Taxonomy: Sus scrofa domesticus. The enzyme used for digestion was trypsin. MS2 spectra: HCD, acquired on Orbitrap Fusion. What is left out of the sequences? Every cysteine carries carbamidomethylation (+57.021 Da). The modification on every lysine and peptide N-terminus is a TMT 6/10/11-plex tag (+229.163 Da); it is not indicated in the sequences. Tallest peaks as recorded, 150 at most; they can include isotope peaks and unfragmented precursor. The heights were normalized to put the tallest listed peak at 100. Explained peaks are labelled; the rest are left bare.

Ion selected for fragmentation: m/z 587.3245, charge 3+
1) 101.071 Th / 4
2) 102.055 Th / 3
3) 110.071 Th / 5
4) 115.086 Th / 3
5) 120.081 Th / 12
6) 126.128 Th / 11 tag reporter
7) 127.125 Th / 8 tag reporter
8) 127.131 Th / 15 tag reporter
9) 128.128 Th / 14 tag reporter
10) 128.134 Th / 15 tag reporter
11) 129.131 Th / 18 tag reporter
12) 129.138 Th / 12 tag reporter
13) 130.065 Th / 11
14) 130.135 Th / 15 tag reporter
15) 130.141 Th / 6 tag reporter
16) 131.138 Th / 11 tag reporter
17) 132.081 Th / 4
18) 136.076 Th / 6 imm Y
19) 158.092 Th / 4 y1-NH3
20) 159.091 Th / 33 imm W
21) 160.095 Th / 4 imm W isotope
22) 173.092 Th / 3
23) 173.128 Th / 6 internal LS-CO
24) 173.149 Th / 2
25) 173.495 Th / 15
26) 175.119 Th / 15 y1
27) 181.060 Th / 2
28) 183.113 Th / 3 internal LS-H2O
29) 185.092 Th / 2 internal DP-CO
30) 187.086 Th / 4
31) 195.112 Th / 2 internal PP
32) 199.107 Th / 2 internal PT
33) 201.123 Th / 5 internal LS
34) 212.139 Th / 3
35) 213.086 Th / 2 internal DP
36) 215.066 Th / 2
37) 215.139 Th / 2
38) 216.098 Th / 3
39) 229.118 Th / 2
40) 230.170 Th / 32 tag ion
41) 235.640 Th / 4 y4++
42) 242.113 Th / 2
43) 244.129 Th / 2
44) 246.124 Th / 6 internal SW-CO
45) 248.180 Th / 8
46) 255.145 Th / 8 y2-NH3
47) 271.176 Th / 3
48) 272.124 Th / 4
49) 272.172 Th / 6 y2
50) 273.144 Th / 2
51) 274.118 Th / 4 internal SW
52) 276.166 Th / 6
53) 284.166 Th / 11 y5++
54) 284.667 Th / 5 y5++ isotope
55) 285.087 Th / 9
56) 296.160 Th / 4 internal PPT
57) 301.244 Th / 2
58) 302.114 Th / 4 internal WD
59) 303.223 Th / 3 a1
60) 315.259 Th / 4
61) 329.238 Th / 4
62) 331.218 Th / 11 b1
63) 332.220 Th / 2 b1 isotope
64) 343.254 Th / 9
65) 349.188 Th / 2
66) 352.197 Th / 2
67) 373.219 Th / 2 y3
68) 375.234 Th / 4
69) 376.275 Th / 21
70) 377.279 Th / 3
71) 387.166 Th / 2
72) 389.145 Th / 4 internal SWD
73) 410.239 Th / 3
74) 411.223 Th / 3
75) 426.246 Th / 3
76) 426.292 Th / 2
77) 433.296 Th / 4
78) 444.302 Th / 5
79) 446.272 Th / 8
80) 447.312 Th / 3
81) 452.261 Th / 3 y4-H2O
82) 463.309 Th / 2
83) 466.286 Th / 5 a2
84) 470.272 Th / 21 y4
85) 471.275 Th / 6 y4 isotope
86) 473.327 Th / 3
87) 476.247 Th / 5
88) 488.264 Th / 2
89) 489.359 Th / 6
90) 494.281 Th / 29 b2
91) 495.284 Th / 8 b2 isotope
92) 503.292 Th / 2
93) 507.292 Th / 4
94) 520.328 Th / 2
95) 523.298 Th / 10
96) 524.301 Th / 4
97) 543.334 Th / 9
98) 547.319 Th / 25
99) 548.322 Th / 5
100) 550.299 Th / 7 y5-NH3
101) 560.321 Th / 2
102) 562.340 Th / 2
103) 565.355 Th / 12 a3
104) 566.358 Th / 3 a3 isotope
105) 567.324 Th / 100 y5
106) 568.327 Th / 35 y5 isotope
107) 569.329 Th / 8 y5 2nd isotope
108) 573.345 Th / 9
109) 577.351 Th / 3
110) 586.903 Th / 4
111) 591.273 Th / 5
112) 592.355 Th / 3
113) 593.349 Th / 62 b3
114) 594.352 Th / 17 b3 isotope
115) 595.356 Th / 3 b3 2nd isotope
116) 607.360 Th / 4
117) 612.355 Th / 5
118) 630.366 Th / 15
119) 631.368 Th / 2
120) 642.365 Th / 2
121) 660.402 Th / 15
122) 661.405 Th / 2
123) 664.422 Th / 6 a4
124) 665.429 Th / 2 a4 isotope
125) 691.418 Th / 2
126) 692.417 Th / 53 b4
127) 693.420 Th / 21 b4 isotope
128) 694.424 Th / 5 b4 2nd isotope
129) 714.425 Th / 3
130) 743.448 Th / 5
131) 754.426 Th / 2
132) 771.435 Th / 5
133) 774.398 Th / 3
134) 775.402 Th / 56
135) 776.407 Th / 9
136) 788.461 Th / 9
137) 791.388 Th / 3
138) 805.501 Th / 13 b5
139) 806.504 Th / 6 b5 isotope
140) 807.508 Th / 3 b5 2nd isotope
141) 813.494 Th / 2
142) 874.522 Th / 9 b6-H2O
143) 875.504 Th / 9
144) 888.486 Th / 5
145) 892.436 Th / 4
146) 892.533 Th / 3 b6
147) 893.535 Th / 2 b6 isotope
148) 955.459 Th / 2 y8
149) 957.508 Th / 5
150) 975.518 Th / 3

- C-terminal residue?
  Arginine, i.e. R.

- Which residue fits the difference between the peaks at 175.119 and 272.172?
  The step is 97.053; proline (P) has residue mass 97.053 and matches it.

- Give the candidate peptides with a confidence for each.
  TYVVLSWDPPTPR (confident)

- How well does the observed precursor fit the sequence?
  Calculation gives m/z 587.3242, hence an error of +0.5 ppm.

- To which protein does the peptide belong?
  Myomesin 2 (MYOM2, A0A8D1E6J6), residues 547 to 559 (shared; other genes: 1).

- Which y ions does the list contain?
  y1, y2, y3, y4, y5 and y8.

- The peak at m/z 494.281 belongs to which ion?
  The ion b2 gives the peak at m/z 494.281; it corresponds to the first 2 residues (TY), charge 1+.